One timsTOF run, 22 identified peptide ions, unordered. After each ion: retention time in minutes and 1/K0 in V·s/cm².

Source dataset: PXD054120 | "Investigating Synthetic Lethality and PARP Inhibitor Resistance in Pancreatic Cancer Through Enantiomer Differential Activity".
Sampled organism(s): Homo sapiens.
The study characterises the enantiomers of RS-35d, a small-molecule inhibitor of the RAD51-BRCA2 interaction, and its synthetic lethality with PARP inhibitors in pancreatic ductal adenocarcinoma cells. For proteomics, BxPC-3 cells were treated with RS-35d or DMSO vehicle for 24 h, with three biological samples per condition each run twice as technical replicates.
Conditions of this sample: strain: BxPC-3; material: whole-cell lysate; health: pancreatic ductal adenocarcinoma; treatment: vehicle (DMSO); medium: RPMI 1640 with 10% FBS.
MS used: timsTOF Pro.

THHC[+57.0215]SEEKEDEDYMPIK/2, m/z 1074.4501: 18.1 min, 1/K0 1.172
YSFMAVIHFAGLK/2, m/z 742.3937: 47.7 min, 1/K0 1.071
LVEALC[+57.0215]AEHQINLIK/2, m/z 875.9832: 35.4 min, 1/K0 1.166
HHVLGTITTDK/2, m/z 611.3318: 15.1 min, 1/K0 0.918
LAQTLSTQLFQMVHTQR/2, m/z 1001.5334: 41.7 min, 1/K0 1.294
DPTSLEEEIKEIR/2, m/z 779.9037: 37.5 min, 1/K0 1.061
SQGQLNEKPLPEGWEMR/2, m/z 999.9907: 31.3 min, 1/K0 1.155
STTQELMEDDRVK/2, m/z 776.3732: 21.7 min, 1/K0 1.038
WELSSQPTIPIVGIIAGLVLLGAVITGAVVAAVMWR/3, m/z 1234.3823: 59.5 min, 1/K0 1.212
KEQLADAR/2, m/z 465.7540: 10.4 min, 1/K0 0.818
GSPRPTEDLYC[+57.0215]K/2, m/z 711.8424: 18.2 min, 1/K0 0.975
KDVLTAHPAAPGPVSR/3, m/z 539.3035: 19.8 min, 1/K0 0.903
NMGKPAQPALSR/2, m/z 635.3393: 16.1 min, 1/K0 0.968
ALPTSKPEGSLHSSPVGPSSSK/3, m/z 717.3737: 20.0 min, 1/K0 0.927
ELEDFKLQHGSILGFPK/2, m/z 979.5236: 39.0 min, 1/K0 1.178
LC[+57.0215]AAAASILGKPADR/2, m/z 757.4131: 27.7 min, 1/K0 1.113
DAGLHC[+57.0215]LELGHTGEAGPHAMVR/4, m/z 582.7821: 27.3 min, 1/K0 0.887
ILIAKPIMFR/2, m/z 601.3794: 35.2 min, 1/K0 0.989
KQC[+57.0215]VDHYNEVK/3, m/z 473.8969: 7.7 min, 1/K0 0.793
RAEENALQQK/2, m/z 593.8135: 10.8 min, 1/K0 0.902
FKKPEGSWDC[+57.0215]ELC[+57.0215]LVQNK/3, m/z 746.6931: 31.9 min, 1/K0 0.898
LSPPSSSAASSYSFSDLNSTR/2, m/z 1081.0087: 34.6 min, 1/K0 1.194